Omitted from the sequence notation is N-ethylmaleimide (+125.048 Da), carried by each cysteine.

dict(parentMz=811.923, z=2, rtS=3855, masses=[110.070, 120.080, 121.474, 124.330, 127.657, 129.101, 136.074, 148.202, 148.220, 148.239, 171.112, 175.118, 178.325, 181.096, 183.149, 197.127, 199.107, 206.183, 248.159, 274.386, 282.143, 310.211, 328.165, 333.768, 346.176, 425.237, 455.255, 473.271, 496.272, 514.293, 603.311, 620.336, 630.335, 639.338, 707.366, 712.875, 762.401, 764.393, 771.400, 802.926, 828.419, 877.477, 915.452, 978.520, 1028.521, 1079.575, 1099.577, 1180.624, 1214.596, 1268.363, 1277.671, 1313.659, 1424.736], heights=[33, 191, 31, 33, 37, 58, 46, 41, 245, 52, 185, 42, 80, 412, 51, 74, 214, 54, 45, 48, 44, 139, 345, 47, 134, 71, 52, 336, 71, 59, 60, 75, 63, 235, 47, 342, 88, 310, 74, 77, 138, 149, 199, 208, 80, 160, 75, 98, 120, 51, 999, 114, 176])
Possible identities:
- PTFPTTTIGSFPQTK: 99%
Mods: none; Calculated monoisotopic mass: 1621.8352 Da; Bond coverage: 11 of 14; Precursor neutral mass: 1621.831 Da; Cleavage: one end was not made by the enzyme; Order not shown by the fragments: P1-T2, P12-Q13, T14-K15
Fragment ions:
- 248.159: y2
- 473.271: y4
- 620.336: y5
- 707.366: y6
- 764.393: y7
- 877.477: y8
- 978.520: y9
- 1079.575: y10
- 1180.624: y11
- 1277.671: y12
- 639.338: y12(2+)
- 1424.736: y13
- 712.875: y13(2+)
- 199.107: b2
- 346.176: b3
- 129.101: y1-H2O
- 455.255: y4-H2O
- 603.311: y5-NH3
- 630.335: y12-H2O(2+)
- 181.096: b2-H2O
- 328.165: b3-H2O
- 171.112: a2
- 802.926: precursor-H2O(2+)
- 120.080: immonium F

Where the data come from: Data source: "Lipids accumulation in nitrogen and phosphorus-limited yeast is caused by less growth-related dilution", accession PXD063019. Species in the dataset: Yarrowia lipolytica and Rhodotorula toruloides. Conditions of this sample: strain: IFO0880; material: cells; method: label-free data-dependent acquisition, Orbitrap Fusion Lumos. The proteins were cleaved with trypsin. The fragmentation method was HCD.